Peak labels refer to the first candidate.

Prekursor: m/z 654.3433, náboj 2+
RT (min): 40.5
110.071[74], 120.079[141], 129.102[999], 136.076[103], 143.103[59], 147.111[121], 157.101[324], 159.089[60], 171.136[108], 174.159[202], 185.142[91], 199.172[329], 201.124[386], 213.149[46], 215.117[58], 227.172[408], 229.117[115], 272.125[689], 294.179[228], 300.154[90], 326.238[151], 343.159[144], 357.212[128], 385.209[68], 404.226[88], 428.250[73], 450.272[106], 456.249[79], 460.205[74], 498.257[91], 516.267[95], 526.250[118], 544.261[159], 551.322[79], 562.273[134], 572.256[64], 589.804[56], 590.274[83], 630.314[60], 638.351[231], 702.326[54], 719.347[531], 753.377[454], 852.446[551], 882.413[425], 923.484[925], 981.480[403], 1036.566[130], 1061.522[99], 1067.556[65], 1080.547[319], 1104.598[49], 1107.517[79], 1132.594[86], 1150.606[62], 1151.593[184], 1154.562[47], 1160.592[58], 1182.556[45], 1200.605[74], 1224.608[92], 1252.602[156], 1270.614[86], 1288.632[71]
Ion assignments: 147.111 is y_1, 294.179 is y_2, 450.272 is y_4, 551.322 is y_5, 638.351 is y_6, 753.377 is y_7, 852.446 is y_8, 923.484 is y_9, 1036.566 is y_10, 1151.593 is y_11, 272.125 is b_3, 385.209 is b_4, 456.249 is b_5, 129.102 is a_2, 357.212 is a_4, 428.250 is a_5, 201.124 is internal DI-28, 229.117 is internal DI, 300.154 is internal DIA, 120.079 is imm F
Possible sequences:
* GVDIAVDSTGVFK [high]
Molecular formula: C58H94N14O20
Monoisotopic mass: 1306.6769 Da
Error: -3.7 ppm
Explained intensity: 49%
Bond coverage: 10 of 12
Termini: one end was not made by the enzyme
Residues whose order the peaks leave open: G1-V2, G10-V11

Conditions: Cleaved with trypsin.